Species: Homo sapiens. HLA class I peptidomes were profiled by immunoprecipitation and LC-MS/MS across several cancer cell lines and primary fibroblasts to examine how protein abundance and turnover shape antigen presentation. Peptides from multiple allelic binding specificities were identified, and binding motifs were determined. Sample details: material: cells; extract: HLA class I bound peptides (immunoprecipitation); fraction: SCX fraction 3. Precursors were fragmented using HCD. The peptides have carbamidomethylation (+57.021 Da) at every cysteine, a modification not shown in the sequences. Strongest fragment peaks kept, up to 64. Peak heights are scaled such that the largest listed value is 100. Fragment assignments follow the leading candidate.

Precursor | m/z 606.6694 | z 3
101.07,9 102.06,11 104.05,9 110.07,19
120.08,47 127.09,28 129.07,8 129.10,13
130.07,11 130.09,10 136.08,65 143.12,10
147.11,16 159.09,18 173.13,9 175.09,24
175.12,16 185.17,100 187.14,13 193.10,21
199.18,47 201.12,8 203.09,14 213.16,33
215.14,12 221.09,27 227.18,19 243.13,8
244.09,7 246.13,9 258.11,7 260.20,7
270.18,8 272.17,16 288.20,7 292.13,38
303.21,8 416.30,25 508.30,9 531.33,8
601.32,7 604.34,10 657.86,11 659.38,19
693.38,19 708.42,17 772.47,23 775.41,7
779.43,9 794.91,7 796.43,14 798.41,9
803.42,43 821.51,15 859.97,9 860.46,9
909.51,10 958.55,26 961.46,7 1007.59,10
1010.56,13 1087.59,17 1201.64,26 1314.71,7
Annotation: 147.11 (y1+), 303.21 (y2+), 416.30 (y3+), 531.33 (y4+), 659.38 (y5+), 772.47 (y6+), 958.55 (y7+), 1087.59 (y8+), 1201.64 (y9+), 601.32 (y9++), 1314.71 (y10+), 657.86 (y10++), 693.38 (y11++), 803.42 (y13++), 859.97 (y14++), 213.16 (b2+), 270.18 (b3+), 860.46 (b8+), 129.10 (y1-H2O+), 130.09 (y1-NH3+), 794.91 (y13-NH3++), 185.17 (a2+), 193.10 (internal GY-CO), 221.09 (internal GY), 244.09 (internal NE), 292.13 (internal GYA), 101.07 (immonium Q), 102.06 (immonium E), 136.08 (immonium Y), 159.09 (immonium W)
Call: VLGYALNEWLQDIRK, high
Intensity explained: 57% | Protein match: Autophagy-related protein 2 homolog A (ATG2A, Q2TAZ0) | Precursor neutral mass: 1816.986 Da | Residues the ladder does not order: none